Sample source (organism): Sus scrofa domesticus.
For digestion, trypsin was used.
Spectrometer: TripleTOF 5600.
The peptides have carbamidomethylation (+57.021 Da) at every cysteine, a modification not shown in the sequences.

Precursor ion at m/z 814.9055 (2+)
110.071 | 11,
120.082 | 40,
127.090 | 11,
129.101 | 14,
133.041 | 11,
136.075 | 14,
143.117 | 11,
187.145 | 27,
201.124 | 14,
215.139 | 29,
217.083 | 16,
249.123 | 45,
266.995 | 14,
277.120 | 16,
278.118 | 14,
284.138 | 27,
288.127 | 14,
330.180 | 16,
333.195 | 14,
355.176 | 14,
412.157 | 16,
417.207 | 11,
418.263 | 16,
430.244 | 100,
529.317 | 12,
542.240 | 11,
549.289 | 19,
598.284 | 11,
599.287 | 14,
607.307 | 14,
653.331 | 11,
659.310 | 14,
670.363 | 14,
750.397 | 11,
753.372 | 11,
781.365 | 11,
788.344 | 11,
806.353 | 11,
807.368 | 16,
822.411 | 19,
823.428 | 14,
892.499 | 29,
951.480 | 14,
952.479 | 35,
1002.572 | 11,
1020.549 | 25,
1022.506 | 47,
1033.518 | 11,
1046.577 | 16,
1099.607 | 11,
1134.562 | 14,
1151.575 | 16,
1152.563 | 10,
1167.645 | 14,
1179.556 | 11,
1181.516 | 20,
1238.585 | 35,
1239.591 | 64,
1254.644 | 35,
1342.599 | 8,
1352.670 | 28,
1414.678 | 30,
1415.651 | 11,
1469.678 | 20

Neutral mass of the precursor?
(m/z − 1.00728) × 2 = 1627.796 Da.

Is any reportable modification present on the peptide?
Negative.

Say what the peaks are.
120.08 = F immonium, 129.10 = y1-H2O, 133.04 = C(cam) immonium, 136.08 = Y immonium, 187.15 = a2, 215.14 = b2, 333.20 = y2, 430.24 = y3, 529.32 = y4, 892.50 = y7, 1020.55 = y8, 1254.64 = y10, 1414.68 = y11

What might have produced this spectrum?
TLCSFQVYTVPWK
P(correct): 90%